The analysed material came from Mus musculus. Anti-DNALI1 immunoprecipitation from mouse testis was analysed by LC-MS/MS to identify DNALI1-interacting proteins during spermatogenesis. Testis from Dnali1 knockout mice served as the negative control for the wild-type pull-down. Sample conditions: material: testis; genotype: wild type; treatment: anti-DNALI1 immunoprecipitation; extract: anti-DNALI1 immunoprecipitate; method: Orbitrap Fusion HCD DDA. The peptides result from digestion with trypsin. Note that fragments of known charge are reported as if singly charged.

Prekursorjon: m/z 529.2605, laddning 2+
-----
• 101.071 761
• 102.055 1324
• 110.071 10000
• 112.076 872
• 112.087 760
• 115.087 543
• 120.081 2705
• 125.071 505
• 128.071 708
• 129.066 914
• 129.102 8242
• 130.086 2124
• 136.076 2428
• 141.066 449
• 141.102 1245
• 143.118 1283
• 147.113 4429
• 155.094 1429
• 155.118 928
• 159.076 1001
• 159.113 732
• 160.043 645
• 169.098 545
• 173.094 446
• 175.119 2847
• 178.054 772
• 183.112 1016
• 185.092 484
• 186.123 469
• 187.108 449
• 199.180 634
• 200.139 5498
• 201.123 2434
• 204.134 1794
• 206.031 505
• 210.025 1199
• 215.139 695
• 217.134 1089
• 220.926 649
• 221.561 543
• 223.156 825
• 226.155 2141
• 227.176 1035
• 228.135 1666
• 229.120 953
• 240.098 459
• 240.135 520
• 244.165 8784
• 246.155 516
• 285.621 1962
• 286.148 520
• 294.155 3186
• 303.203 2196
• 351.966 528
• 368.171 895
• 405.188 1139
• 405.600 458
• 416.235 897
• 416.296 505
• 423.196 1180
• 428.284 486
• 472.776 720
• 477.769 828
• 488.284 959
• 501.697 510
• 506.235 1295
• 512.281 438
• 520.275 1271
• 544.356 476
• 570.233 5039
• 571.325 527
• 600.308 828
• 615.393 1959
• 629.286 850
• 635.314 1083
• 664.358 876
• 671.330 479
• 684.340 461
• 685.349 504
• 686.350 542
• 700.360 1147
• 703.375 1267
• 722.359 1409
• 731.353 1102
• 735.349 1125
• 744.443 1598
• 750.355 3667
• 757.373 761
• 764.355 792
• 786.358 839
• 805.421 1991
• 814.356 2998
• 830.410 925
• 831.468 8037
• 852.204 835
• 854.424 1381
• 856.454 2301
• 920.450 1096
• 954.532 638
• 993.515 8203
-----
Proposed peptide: HK[Formyl]EM[Oxidation]PFPK (prob. 0.80); alternatively [Formyl]-HKEM[Oxidation]PFPK (prob. 0.10)
Positional isomers that this scan does not fully resolve.
Taxon: Bos taurus
Peaks accounted for (first sequence):
147.113,y1
244.165,y2
488.284,y4
635.314,y5
764.355,y6
920.450,y7
294.155,b2
423.196,b3
570.233,b4
285.621,b4++
814.356,b6
129.102,y1-H2O
130.086,y1-NH3
226.155,y2-H2O
571.325,y5-CH4SO
700.360,y6-CH4SO
856.454,y7-CH4SO
405.188,b3-H2O
506.235,b4-CH4SO
750.355,b6-CH4SO
786.358,a6
102.055,Imm-E
110.071,Imm-H
120.081,Imm-F